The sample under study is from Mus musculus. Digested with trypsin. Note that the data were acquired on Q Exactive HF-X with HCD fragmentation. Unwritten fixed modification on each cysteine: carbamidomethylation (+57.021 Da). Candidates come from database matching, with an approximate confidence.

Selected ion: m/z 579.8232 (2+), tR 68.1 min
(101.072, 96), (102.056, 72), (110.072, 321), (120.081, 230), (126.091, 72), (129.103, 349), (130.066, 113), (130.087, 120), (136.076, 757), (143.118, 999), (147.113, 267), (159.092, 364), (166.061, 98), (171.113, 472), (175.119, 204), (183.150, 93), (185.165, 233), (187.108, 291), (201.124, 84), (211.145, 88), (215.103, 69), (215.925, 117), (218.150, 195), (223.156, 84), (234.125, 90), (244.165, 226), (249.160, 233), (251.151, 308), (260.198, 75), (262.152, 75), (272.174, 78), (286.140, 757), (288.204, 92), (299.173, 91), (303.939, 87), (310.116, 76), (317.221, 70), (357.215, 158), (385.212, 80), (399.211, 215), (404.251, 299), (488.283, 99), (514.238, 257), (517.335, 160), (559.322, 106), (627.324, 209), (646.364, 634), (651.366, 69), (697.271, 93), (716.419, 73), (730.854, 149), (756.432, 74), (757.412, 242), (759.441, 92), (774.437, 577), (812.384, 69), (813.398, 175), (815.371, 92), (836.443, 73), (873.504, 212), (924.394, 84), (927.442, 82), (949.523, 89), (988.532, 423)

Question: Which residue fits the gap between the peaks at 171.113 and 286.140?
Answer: Gap 115.027: aspartate (D), residue mass 115.027.

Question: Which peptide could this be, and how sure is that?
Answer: GLDVQEISVAK
Confidence: secure
Runners-up: none in contention

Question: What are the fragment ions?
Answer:
101.07 → imm Q
102.06 → imm E
129.10 → y1-H2O
130.09 → y1-NH3
143.12 → a2
147.11 → y1
171.11 → b2
187.11 → int(SV)
201.12 → y2-NH3
215.10 → int(DV)
218.15 → y2
286.14 → b3
317.22 → y3
357.22 → a4
385.21 → b4
404.25 → y4
517.34 → y5
756.43 → y7-H2O
757.41 → y7-NH3
774.44 → y7
873.50 → y8
988.53 → y9
Probably co-isolated: LHTDDDLNWLDHSR (3+), giving y1 175.12, b2 251.15, y2 262.15, y3 399.21, y4 514.24, y5 627.32, y6 813.40, y7 927.44